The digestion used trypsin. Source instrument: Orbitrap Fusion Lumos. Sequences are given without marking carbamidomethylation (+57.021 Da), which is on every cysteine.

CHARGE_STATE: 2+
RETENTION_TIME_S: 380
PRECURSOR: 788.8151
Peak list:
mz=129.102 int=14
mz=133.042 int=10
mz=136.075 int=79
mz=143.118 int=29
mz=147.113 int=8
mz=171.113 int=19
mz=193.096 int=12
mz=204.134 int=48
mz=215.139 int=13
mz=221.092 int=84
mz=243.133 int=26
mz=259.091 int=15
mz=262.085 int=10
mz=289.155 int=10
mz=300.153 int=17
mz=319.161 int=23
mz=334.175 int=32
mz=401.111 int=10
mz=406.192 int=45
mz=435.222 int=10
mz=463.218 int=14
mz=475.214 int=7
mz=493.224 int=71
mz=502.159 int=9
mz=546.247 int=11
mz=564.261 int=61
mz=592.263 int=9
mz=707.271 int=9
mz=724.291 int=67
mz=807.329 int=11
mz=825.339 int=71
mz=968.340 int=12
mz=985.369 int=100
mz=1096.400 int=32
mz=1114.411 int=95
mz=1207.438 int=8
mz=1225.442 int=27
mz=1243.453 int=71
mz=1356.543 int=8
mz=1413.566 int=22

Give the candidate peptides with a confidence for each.
YGLEECTCASSDGK, probability 0.99

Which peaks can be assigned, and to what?
y1-H2O 129.102; Imm-C(cam) 133.042; Imm-Y 136.075; int(GL-CO) 143.118; y1 147.113; int(GL) 171.113; a2 193.096; y2 204.134; int(LE-CO) 215.139; b2 221.092; int(LE) 243.133; int(EE) 259.091; int(CT) 262.085; int(GLE) 300.153; y3 319.161; b3 334.175; y4 406.192; a4 435.222; b4 463.218; y5-H2O 475.214; y5 493.224; y6-H2O 546.247; y6 564.261; b5 592.263; y7 724.291; y8-H2O 807.329; y8 825.339; y9-NH3 968.340; y9 985.369; y10-H2O 1096.400; y10 1114.411; y11-H2O 1225.442; y11 1243.453; y12 1356.543; y13 1413.566

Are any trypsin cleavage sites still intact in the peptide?
No.

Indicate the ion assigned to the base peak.
m/z 985.369 represents y9, namely the last 9 residues (CTCASSDGK), charge 1+.

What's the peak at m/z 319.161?
The peak at m/z 319.161 belongs to y3, i.e. the last 3 residues (DGK), charge 1+.

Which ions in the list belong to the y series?
y1, y2, y3, y4, y5, y6, y7, y8, y9, y10, y11, y12 and y13.